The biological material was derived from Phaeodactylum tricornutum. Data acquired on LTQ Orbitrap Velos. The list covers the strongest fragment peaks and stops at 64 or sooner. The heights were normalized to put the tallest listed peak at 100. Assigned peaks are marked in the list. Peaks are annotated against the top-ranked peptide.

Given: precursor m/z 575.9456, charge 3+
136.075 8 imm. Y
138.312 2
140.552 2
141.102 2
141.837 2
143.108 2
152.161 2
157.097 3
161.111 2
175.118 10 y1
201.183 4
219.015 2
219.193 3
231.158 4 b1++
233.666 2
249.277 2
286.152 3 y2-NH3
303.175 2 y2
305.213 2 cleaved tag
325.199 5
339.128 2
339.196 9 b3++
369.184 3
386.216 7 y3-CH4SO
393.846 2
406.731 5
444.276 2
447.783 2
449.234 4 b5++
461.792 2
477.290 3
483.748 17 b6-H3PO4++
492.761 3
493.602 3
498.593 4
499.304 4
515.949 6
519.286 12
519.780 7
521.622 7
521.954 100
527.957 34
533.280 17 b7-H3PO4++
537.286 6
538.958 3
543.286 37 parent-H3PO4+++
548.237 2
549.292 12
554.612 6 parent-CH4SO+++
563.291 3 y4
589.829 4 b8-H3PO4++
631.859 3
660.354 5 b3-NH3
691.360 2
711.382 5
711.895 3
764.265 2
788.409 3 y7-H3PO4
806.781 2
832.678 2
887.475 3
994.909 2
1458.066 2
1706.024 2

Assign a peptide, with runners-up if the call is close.
[iTRAQ8plex]-RSEYGS[Phospho]VLM[Oxidation]QR, 99%

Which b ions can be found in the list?
b1, b3 and b5.

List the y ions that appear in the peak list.
y1, y2 and y4.

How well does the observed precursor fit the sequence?
Expected m/z 575.9481; deviation -4.3 ppm.

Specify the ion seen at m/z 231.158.
m/z 231.158, ion b1++, the first residue (R), charge 2+.